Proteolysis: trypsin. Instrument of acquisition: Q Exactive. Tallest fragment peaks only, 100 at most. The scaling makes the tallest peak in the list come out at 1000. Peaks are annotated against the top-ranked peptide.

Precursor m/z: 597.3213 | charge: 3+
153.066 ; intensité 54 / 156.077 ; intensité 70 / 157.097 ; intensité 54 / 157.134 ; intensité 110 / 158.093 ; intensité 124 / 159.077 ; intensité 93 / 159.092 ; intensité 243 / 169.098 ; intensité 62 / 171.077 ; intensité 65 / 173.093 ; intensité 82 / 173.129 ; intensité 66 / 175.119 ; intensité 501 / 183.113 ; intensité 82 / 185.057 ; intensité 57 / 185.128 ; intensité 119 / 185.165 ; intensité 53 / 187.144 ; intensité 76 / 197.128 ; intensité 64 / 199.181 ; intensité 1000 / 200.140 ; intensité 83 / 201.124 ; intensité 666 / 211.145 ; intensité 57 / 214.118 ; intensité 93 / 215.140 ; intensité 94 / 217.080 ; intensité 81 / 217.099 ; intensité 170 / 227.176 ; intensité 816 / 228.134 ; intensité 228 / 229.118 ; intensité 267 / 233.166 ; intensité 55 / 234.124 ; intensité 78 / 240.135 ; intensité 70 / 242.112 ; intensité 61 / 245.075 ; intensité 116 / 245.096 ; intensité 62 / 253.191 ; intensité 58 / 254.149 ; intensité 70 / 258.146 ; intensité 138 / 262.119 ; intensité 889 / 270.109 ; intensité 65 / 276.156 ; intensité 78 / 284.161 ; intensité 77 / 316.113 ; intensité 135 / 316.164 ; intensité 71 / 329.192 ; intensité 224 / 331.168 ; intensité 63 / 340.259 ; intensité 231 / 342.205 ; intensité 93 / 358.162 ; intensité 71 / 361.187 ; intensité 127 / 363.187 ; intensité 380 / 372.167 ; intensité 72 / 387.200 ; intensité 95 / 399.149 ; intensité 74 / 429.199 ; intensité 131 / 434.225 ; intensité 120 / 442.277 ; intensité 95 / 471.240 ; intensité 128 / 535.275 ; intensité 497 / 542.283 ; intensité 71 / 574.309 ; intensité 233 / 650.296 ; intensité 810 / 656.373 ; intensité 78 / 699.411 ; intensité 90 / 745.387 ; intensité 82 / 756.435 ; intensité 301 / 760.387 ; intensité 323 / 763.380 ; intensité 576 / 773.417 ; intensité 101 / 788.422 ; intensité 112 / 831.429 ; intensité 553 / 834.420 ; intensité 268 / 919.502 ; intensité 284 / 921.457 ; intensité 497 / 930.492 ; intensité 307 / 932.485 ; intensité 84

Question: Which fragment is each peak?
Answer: 276.156 y2+ +EK, 363.187 y3+ +S, 434.225 y4+ +A, 535.275 y5+ +T, 650.296 y6+ +D, 763.380 y7+ +L, 834.420 y8+ +A, 921.457 y9+ +S, 227.176 b2+ +LL, 340.259 b3+ +L, 258.146 y2-H2O+, 173.093 y3-H2O++, 199.181 a2+, 316.113 internal-DEA, 342.205 internal-LLD, 358.162 internal-LDE, 429.199 internal-LDEA

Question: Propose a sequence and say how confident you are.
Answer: {"LLLLDEATSALDTASEK": "very strong, 99%"}

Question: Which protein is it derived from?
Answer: ABC transporter (THAPSDRAFT_22526, B8C1N1, Thalassiosira pseudonana), residues 914 to 930.

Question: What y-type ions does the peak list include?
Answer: y2, y3, y4, y5, y6, y7, y8 and y9.

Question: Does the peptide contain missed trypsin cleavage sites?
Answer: None were missed.